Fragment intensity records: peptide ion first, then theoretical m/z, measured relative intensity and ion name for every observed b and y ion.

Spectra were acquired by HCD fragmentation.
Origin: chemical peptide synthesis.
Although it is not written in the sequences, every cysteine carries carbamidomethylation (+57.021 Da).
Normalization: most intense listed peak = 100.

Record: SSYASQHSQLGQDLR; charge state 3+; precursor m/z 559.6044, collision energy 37
175.071 19 b2
175.119 14 y1
288.203 100 y2
338.135 5 b3
403.230 6 y3
409.172 1 b4
527.275 26 y9^2+
531.289 4 y4
588.310 36 y5
591.305 2 y10^2+
634.821 13 y11^2+
670.339 22 y12^2+
701.394 22 y6
751.871 8 y13^2+
795.387 1 y14^2+
829.453 16 y7
916.485 55 y8
1053.544 22 y9
1181.602 2 y10
1268.634 2 y11
1339.671 1 y12

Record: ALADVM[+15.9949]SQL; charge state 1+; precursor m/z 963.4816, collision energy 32
185.128 38 b2
256.166 19 b3
260.160 27 y2
347.193 22 y3
371.193 100 b4
470.261 60 b5
494.228 53 y4
593.296 10 y5
617.296 41 b6
832.387 16 b8

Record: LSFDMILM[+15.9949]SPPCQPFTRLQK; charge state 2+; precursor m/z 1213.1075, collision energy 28
463.219 8 b4
594.259 29 b5
645.404 6 y5
686.364 16 y11^2+
707.343 29 b6
820.427 6 b7
859.939 18 y14^2+
889.525 48 y7
916.482 7 y15^2+
967.463 8 b8
982.002 22 y16^2+
1017.584 5 y8
1054.495 16 b9
1113.049 9 y18^2+
1177.615 7 y9
1274.667 21 y10
1371.720 100 y11
1458.752 44 y12

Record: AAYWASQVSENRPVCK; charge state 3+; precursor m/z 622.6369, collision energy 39
136.075 100 imm(Y)
143.081 7 b2
147.113 8 y1
252.136 1 y4^2+
306.145 5 b3
307.143 16 y2
387.208 1 y6^2+
406.212 1 y3
451.729 1 y7^2+
492.224 3 b4
495.245 4 y8^2+
503.265 8 y4
544.779 4 y9^2+
563.261 1 b5
608.809 1 y10^2+
652.325 5 y11^2+
659.366 3 y5
687.843 5 y12^2+
773.409 11 y6
780.883 1 y13^2+
902.451 7 y7
989.483 35 y8
1088.552 17 y9
1216.610 3 y10
1303.642 6 y11
1374.679 3 y12

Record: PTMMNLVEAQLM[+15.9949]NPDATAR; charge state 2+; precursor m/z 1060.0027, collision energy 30
175.119 19 y1
199.108 20 b2
246.156 8 y2
330.148 46 b3
347.204 17 y3
418.241 51 y4
461.189 23 b4
533.268 6 y5
575.232 43 b5
630.321 61 y6
688.316 52 b6
744.363 50 y7
787.384 26 b7
891.399 47 y8
916.427 7 b8
987.464 16 b9
1004.483 56 y9
1115.522 14 b10
1132.542 41 y10
1203.579 60 y11
1332.621 100 y12
1431.690 58 y13
1544.774 17 y14
1658.817 17 y15
1789.857 13 y16